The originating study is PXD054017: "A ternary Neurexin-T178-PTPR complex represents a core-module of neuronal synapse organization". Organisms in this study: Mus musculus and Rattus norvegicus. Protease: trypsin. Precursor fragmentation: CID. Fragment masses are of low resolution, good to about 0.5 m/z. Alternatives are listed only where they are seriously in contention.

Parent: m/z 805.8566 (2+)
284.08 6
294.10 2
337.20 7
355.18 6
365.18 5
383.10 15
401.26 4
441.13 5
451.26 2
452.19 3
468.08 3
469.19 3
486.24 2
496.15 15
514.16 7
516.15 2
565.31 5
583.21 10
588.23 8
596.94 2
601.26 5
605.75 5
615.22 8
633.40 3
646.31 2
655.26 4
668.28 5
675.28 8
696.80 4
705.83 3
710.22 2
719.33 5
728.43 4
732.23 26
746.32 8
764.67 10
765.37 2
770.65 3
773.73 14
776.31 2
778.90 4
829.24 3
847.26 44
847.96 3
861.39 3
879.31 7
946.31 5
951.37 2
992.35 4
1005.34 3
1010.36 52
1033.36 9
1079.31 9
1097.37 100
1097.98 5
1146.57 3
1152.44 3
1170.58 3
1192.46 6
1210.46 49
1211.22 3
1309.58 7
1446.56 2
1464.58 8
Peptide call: EATVLSYDGSM(+15.99)YMK [tentative]; or EATVLSYDGSM(+15.99)FM(+15.99)K [tentative]
Fragment annotation (best match): 441.13 -> y3; 588.23 -> y4; 675.28 -> y5; 732.23 -> y6; 847.26 -> y7; 1010.36 -> y8; 1097.37 -> y9; 1210.46 -> y10; 605.75 -> y10(2+); 1309.58 -> y11; 655.26 -> y11(2+); 705.83 -> y12(2+); 401.26 -> b4; 514.16 -> b5; 601.26 -> b6; 879.31 -> b8; 1170.58 -> b11; 829.24 -> y7-H2O; 992.35 -> y8-H2O; 1079.31 -> y9-H2O; 1192.46 -> y10-H2O; 284.08 -> b3-H2O; 383.10 -> b4-H2O; 496.15 -> b5-H2O; 583.21 -> b6-H2O; 746.32 -> b7-H2O; 861.39 -> b8-H2O; 1005.34 -> b10-H2O; 1152.44 -> b11-H2O; 1446.56 -> b13-H2O; 486.24 -> a5